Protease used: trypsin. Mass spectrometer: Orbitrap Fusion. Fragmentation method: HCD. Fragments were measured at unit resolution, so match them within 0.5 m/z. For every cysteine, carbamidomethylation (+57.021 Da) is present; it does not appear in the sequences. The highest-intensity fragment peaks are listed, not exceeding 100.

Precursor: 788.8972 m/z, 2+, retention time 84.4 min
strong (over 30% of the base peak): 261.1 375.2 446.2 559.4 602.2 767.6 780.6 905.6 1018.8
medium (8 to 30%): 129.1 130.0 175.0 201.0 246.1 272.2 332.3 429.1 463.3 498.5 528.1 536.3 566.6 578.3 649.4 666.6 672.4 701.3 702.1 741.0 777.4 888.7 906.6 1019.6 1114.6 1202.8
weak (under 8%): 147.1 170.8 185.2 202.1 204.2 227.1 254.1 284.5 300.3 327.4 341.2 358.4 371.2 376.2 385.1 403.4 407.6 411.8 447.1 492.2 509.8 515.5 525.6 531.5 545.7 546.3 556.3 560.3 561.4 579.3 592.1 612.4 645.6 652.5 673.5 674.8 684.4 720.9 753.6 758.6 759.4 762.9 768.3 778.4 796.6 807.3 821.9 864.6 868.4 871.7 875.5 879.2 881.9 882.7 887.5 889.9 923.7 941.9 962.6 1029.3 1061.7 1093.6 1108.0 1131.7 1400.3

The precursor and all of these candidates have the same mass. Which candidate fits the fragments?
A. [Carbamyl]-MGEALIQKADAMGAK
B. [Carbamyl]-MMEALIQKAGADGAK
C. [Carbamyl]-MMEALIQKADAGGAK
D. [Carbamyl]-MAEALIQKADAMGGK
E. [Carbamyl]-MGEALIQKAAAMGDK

Answer D: [Carbamyl]-MAEALIQKADAMGGK.

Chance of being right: 0.90
Matched peaks: 129.1 (y1-H2O), 175.0 (b1), 204.2 (y2), 246.1 (b2), 261.1 (y3), 375.2 (b3), 376.2 (b3 isotope), 446.2 (b4), 447.1 (b4 isotope), 463.3 (y5), 559.4 (b5), 566.6 (y11++), 578.3 (y6), 579.3 (y6 isotope), 602.2 (y12++), 649.4 (y7), 666.6 (y13++), 672.4 (b6), 673.5 (b6 isotope), 702.1 (y14++), 777.4 (y8), 778.4 (y8 isotope), 887.5 (y9-H2O), 905.6 (y9), 906.6 (y9 isotope), 1018.8 (y10), 1019.6 (y10 isotope), 1114.6 (b10), 1131.7 (y11), 1202.8 (y12)